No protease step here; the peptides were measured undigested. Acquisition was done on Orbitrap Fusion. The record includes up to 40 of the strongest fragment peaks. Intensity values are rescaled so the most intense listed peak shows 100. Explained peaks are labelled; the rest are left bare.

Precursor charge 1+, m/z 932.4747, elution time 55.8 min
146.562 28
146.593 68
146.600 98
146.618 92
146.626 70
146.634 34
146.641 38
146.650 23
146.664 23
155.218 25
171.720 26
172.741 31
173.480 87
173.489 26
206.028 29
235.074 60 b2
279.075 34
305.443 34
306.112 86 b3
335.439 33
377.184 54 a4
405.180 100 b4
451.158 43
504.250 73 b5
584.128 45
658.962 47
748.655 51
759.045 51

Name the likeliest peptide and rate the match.
1) SM(ox)AVVIPEA - 0.98